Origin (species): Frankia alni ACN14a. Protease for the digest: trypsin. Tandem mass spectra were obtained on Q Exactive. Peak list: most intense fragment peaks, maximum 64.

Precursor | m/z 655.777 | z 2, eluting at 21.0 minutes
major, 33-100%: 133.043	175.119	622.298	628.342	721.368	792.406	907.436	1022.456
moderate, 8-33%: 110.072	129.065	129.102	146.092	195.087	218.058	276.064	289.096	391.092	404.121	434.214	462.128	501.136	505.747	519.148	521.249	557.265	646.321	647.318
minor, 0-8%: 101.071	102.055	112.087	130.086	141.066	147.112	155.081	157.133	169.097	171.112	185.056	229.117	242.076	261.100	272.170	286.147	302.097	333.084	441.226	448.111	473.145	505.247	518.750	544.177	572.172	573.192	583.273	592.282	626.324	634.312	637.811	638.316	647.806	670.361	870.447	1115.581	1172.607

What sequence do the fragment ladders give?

The precursor appears at m/z 655.777 with charge 2+; its neutral mass is 1309.539 Da.

In the y series, reading runs from the C-terminus and begins at water plus a proton (19.018):
y1 175.119: +156.101 = R
y3 434.214: +259.095 = possibly C(+57.02) + V, or M + Q (order not shown)
y4 521.249: +87.035 = S
y5 622.298: +101.049 = T
y6 721.368: +99.070 = V
y7 792.406: +71.038 = A
y8 907.436: +115.030 = D
y9 1022.456: +115.020 = D
Spacing between the final y ion and MH+: 288.09 = possibly C(+57.02) + Q (order not shown)

Series: b; read from: N-terminus; start: a proton (1.007):
b ion 129.065: +128.058 = possibly Q, or A + G (order not shown)
b ion 289.096: +160.031 = C(+57.02)
b ion 404.121: +115.025 = D
b ion 519.148: +115.027 = D

Combined: <gap 128.058>C[Carbamidomethyl]DDAVTS<gap 259.095>R. These steps give only the mass of each gap.

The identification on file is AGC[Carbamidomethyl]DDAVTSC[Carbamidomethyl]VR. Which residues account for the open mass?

Gap 128.058 -> AG (128.059)
Gap 259.095 -> C[Carbamidomethyl]V (259.099)
The peptide's calculated mass is 1309.539 Da.

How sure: near certain
Marked peaks:
101.071: a2
112.087: imm(R-NH3)
129.065: b2
133.043: imm(C(cam))
171.112: int. AV
175.119: y1
218.058: int. GC[Carbamidomethyl]
261.100: a3
276.064: int. C[Carbamidomethyl]D
289.096: b3
302.097: int. DDA
333.084: int. GC[Carbamidomethyl]D
391.092: int. C[Carbamidomethyl]DD
404.121: b4
434.214: y3
448.111: int. GC[Carbamidomethyl]DD
462.128: int. C[Carbamidomethyl]DDA
501.136: b5-H2O
519.148: b5
521.249: y4
572.172: b6-H2O
622.298: y5
721.368: y6
792.406: y7
907.436: y8
1022.456: y9